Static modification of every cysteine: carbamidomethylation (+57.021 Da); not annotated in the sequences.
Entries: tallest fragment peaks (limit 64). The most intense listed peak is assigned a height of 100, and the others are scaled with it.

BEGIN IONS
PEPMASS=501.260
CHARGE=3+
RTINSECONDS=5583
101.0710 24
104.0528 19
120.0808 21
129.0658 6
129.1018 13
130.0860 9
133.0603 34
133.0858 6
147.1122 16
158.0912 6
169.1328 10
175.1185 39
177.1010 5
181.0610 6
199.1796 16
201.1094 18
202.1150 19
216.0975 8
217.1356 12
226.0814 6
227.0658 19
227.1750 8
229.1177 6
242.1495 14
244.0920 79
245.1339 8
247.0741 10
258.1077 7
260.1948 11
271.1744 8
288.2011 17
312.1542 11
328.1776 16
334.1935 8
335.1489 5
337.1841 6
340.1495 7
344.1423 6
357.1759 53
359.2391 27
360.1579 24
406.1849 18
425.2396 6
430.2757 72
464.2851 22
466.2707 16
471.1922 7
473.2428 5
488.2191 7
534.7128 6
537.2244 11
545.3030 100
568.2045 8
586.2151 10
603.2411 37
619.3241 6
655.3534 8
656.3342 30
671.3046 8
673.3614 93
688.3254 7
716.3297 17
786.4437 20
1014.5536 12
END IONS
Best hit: DQLMDILQDAAIR
Match confidence: very strong
PTMs: none
Elemental formula: C63H108N18O22S
Calculated monoisotopic mass: 1500.7606 Da
Explained intensity: 72%
Cleavages seen: 11 of 12
Neutral mass: 1500.758 Da
Ions assigned: y1 = 175.12, y2 = 288.20, y3 = 359.24, y4 = 430.28, y5 = 545.30, y6 = 673.36, y6(2+) = 337.18, y7 = 786.44, y9 = 1014.55, b2 = 244.09, b3 = 357.18, b4 = 488.22, b5 = 603.24, b6 = 716.33, y1-17 = 158.09, y2-17 = 271.17, y6-18 = 655.35, y6-17 = 656.33, y6-18(2+) = 328.18, b2-18 = 226.08, b2-17 = 227.07, b3-17 = 340.15, b4-17 = 471.19, b5-17 = 586.22, a2 = 216.10, int. IL-28 = 199.18, int. IL = 227.18, int. DI = 229.12, int. QL = 242.15, int. MD = 247.07, int. DAA = 258.11, int. LMD = 360.16, int. LMDI = 473.24, imm Q = 101.07, imm M = 104.05

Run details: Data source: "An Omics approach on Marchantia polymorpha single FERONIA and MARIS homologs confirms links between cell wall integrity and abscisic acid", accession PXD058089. Sample source (organism): Marchantia polymorpha. Protease for the digest: trypsin. Acquisition: HCD on Q Exactive Plus.